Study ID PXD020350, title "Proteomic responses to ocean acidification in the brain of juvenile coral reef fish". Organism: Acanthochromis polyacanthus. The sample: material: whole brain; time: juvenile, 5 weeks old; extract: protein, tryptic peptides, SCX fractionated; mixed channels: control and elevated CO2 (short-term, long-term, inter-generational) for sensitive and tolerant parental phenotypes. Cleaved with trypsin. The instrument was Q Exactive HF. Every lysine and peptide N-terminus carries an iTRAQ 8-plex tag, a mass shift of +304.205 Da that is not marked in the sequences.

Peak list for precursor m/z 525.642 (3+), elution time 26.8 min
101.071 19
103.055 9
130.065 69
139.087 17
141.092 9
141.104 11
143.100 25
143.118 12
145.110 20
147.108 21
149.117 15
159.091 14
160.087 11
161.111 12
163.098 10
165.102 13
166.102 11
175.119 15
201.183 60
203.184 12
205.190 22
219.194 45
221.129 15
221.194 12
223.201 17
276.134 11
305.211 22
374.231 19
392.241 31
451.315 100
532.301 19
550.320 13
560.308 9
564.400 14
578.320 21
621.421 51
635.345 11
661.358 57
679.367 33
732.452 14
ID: SWTFQGLK
Certainty: secure, 99%
Alternative assignments: none found
Mods: only the fixed ones
Chemical formula: C60[13C]14H115N17[15N]2O18
Calculated monoisotopic mass: 1573.9078 Da
Intensity explained: 43%
Bond coverage: 6 of 7
Order taken from the database: F4-Q5
Assignments:
101.071 19 imm. Q
103.055 9 ?
130.065 69 ?
139.087 17 ?
141.092 9 ?
141.104 11 ?
143.100 25 ?
143.118 12 ?
145.110 20 ?
147.108 21 ?
149.117 15 ?
159.091 14 imm. W
160.087 11 ?
161.111 12 ?
163.098 10 ?
165.102 13 ?
166.102 11 ?
175.119 15 ?
201.183 60 ?
203.184 12 ?
205.190 22 ?
219.194 45 ?
221.129 15 ?
221.194 12 ?
223.201 17 ?
276.134 11 ?
305.211 22 tag ion
374.231 19 ?
392.241 31 b1
451.315 100 y1
532.301 19 ?
550.320 13 a2
560.308 9 b2-H2O
564.400 14 y2
578.320 21 b2
621.421 51 y3
635.345 11 ?
661.358 57 b3-H2O
679.367 33 b3
732.452 14 y4-NH3